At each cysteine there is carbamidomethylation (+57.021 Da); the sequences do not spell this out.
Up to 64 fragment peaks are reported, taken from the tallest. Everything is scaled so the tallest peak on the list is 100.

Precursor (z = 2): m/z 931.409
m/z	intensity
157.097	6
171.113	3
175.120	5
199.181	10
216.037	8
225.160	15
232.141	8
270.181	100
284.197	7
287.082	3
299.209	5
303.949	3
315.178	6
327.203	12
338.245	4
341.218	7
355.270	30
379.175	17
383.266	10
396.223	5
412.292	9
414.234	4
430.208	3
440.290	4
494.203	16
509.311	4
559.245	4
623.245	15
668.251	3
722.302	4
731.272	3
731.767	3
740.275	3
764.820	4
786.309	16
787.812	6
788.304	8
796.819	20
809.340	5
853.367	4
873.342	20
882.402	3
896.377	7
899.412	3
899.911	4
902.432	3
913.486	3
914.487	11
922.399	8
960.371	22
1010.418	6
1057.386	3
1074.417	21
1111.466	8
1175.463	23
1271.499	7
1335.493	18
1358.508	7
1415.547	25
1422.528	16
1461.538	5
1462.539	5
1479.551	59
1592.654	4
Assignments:
ion	m/z
y1	175.120
y2	232.141
y3	379.175
y4	494.203
y5	623.245
y6	786.309
y7	873.342
y8	960.371
y9	1074.417
y10	1175.463
y11	1335.493
y11++	668.251
y12	1422.528
y13	1479.551
y13++	740.275
y14++	796.819
y15++	853.367
b2	157.097
b3	270.181
b4	383.266
b5	440.290
y3-CH4SO	315.178
y4-CH4SO	430.208
y5-CH4SO	559.245
y7-CH4SO	809.340
y8-CH4SO	896.377
y9-CH4SO	1010.418
y9-NH3	1057.386
y10-CH4SO	1111.466
y11-CH4SO	1271.499
y13-CH4SO	1415.547
y13-H2O	1461.538
y13-H2O++	731.272
y13-NH3++	731.767
y14-CH4SO++	764.820
y14-H2O++	787.812
y14-NH3++	788.304
b6-H2O	509.311
a4	355.270
a5	412.292
precursor-CH4SO++	899.412
precursor-H2O++	922.399
GL internal	171.113
GLI internal	284.197
GLIG internal	341.218
precursor-CH4SO++ isotope	899.911
y13-H2O isotope	1462.539
Interpretation: VGLIGSCTNSSYEDM[+15.9949]GR, 99%
PTMs: oxidation on M15
Elemental formula: C74H120N22O30S2
Theoretical neutral mass: 1860.7982 Da
Backbone bonds with an ion: 15 of 16
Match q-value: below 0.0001
Taxon: Mus musculus

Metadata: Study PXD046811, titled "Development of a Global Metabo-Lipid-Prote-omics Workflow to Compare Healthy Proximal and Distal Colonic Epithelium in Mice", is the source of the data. Sample: Mus musculus. The sample: genotype: wild type; health: healthy. Protease used: trypsin. Instrument used: Q Exactive HF-X. Fragmentation used: HCD.